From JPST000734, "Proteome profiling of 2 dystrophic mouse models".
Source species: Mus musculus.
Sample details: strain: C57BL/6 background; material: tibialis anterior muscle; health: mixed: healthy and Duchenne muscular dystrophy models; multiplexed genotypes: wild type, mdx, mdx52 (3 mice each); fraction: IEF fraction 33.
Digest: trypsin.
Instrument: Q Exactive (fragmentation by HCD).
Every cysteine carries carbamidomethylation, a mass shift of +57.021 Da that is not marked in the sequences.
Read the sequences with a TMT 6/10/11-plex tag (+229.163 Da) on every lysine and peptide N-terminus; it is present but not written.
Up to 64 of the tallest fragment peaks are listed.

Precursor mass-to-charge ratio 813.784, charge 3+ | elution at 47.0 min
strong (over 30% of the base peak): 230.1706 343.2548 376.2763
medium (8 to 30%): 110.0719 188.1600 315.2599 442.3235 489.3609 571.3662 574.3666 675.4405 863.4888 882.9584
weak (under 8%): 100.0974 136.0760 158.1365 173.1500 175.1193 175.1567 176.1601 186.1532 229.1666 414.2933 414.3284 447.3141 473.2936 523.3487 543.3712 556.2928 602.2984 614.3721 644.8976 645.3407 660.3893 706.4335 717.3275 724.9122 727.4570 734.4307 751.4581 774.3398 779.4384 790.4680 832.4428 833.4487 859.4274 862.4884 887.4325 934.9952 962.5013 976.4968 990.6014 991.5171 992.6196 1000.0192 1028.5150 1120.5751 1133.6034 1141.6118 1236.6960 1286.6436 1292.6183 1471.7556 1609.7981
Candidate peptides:
  LVEYQEEGDKDWIK - 0.99
PTMs: only the fixed ones; Chemical formula: C103[13C]12H178N21[15N]3O33; Monoisotopic mass: 2438.3302 Da; Precursor neutral mass: 2438.330 Da; Termini: one end was not made by the enzyme
Fragment annotation: y1 376.28, y2 489.36, y3 675.44, y4 790.47, y5²⁺ 574.37, y7²⁺ 660.39, y8²⁺ 724.91, y11²⁺ 935.00, b1 343.25, b2 442.32, b3 571.37, b4 734.43, b5 862.49, b7 1120.58, b9 1292.62, b11²⁺ 882.96, a1 315.26, a2 414.33, a3 543.37, a4 706.43, int. DK 473.29, int. GDKD 645.34, imm. Y 136.08, cleaved tag 230.17